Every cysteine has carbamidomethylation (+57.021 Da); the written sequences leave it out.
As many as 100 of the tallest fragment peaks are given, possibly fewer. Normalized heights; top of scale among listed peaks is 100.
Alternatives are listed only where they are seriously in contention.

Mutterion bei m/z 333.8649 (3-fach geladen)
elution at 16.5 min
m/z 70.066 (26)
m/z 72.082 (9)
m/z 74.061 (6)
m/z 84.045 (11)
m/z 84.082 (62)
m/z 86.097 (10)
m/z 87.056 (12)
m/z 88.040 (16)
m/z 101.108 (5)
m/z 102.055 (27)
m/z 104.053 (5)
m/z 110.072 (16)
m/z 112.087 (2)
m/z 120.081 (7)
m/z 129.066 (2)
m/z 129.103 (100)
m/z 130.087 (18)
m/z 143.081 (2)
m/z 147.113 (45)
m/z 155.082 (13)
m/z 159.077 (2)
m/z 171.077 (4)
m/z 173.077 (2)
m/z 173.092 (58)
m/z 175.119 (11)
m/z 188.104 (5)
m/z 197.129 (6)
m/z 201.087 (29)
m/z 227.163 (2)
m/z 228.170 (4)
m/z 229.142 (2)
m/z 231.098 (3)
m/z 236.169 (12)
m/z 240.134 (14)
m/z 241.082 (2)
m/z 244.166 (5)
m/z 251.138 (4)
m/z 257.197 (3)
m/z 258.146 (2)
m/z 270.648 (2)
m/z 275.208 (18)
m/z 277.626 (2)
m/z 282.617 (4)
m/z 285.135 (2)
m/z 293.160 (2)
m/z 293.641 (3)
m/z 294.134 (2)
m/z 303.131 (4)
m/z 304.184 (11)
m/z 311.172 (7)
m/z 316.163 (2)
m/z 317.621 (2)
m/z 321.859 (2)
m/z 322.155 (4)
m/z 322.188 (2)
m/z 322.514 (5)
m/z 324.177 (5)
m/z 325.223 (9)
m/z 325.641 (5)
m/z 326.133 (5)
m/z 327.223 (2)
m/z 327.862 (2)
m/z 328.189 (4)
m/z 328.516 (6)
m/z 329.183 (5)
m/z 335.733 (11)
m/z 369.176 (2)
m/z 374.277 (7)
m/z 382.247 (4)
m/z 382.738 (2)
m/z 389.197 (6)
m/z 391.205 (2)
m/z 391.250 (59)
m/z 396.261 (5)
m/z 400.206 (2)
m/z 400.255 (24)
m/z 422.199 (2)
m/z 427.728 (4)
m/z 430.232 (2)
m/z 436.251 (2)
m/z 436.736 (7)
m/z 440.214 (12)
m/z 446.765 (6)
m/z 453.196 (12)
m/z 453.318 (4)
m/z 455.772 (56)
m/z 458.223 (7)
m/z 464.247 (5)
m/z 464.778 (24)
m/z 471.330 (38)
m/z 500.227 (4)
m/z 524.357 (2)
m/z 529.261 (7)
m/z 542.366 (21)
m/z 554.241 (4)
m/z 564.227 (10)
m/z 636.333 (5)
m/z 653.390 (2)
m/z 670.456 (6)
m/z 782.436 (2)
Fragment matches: 147.113 y1 | 74.061 y1(2+) | 275.208 y2 | 374.277 y3 | 471.330 y4 | 236.169 y4(2+) | 542.366 y5 | 670.456 y6 | 335.733 y6(2+) | 400.255 y7(2+) | 464.778 y8(2+) | 201.087 b2 | 458.223 b4 | 529.261 b5 | 129.103 y1-H2O | 130.087 y1-NH3 | 257.197 y2-H2O | 453.318 y4-H2O | 327.223 y6-NH3(2+) | 391.250 y7-H2O(2+) | 455.772 y8-H2O(2+) | 440.214 b4-H2O | 173.092 a2 | 430.232 a4 | 327.862 parent-H2O(3+) | 328.189 parent-NH3(3+) | 197.129 PV internal | 228.170 VK internal | 240.134 EK-H2O internal | 258.146 EK internal | 311.172 EKA-H2O internal | 325.223 PVK internal | 329.183 EKA internal | 396.261 KAPV internal | 70.066 Imm-P | 72.082 Imm-V | 84.045 Imm-E-H2O | 84.082 Imm-K-NH3 | 101.108 Imm-K | 102.055 Imm-E
Likeliest peptide: AEEKAPVKK, 0.90
PTMs: none
Formula: C44H78N12O14
Calculated monoisotopic mass: 998.5760 Da
Error: -3.2 ppm
Bonds covered: 8 of 8
Taxon: Homo sapiens
Precursor neutral mass: 998.573 Da
Order taken from the database: none

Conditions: The biological source of the sample is Homo sapiens. Sample details: material: glioblastoma cell line cells. The spectra were recorded with HCD fragmentation.